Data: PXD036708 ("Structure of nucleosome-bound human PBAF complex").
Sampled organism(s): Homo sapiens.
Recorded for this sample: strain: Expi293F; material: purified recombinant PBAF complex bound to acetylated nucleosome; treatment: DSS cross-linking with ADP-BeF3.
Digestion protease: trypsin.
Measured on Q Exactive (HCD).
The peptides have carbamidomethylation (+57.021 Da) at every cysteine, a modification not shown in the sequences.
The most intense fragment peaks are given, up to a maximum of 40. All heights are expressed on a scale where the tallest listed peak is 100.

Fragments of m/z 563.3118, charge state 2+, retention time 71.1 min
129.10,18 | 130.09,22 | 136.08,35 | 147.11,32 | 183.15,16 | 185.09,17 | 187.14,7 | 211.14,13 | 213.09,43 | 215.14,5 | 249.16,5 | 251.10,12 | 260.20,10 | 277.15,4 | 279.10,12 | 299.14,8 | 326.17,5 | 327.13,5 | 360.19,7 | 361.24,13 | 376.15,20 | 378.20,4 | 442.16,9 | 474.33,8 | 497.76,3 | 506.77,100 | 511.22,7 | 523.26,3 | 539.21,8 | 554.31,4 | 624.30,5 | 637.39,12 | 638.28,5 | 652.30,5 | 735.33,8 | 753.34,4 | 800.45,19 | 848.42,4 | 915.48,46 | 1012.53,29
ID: LPDYYLTIK, 99%
Chemical formula: C55H84N10O15 | Calculated monoisotopic mass: 1124.6118 Da | Matched intensity: 96% | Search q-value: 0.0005 | Organism: Homo sapiens | Neutral mass: 1124.609 Da | Order not fixed by the main ion series: none
Assignments: 147.11 is y1 | 260.20 is y2 | 361.24 is y3 | 474.33 is y4 | 637.39 is y5 | 800.45 is y6 | 915.48 is y7 | 1012.53 is y8 | 506.77 is y8 2+ | 211.14 is b2 | 326.17 is b3 | 652.30 is b5 | 129.10 is y1-H2O | 130.09 is y1-NH3 | 497.76 is y8-H2O 2+ | 848.42 is b7-H2O | 183.15 is a2 | 624.30 is a5 | 554.31 is prec-H2O 2+ | 185.09 is internal PD-CO | 187.14 is internal LT-CO | 213.09 is internal PD | 215.14 is internal LT | 249.16 is internal YL-CO | 251.10 is internal DY-CO | 277.15 is internal YL | 279.10 is internal DY | 299.14 is internal YY-CO | 327.13 is internal YY | 360.19 is internal YLT-H2O | 376.15 is internal PDY | 378.20 is internal YLT | 442.16 is internal DYY | 539.21 is internal PDYY | 753.34 is internal PDYYLT | 136.08 is imm. Y